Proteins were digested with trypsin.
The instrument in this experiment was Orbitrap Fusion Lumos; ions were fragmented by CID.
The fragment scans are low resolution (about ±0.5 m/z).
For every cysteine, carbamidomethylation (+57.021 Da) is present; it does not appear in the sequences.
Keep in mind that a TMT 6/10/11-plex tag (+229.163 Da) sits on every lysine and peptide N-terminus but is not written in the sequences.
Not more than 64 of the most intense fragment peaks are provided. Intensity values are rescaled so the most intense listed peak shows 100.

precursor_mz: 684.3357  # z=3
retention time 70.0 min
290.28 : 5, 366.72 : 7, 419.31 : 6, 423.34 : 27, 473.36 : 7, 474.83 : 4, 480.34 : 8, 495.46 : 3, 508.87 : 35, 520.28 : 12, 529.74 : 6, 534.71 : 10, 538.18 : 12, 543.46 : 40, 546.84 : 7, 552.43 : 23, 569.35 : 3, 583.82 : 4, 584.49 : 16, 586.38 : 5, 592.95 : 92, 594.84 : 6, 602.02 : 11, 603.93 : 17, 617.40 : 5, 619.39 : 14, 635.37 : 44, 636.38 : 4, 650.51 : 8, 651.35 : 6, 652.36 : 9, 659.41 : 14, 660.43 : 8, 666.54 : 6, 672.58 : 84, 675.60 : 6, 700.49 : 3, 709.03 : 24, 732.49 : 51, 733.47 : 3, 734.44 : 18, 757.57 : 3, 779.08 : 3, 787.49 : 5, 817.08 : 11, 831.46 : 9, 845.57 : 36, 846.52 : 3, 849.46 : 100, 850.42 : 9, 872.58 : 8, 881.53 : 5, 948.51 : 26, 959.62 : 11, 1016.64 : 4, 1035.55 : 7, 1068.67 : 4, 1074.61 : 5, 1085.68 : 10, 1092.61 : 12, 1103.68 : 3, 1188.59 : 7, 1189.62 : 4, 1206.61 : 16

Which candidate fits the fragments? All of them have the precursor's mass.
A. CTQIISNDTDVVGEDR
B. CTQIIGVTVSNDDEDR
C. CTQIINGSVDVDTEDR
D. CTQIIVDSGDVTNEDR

Choice C (CTQIINGSVDVDTEDR).

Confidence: high, 99%
Assignments:
290.28 y2+
419.31 y3+
423.34 b5++
473.36 b2-H2O+
474.83 y8++
508.87 b7++
520.28 y4+
543.46 b8-H2O++
546.84 y10++
552.43 b8++
592.95 b9-H2O++
594.84 y11-H2O++
602.02 b9++
603.93 y11++
617.40 y5-H2O+
619.39 b3+
635.37 y5+
636.38 y5+ M+1
650.51 b10-H2O++
659.41 b10++
709.03 b11++
732.49 b4+
733.47 b4+ M+1
734.44 y6+
757.57 b12-H2O++
817.08 b13++
831.46 y15++ or y7-H2O+
845.57 b5+
846.52 b5+ M+1
849.46 y7+
850.42 y7+ M+1
872.58 b14-H2O++
881.53 b14++
948.51 y8+
959.62 b6+
1016.64 b7+
1035.55 y9+
1085.68 b8-H2O+
1092.61 y10+
1103.68 b8+
1188.59 y11-H2O+
1206.61 y11+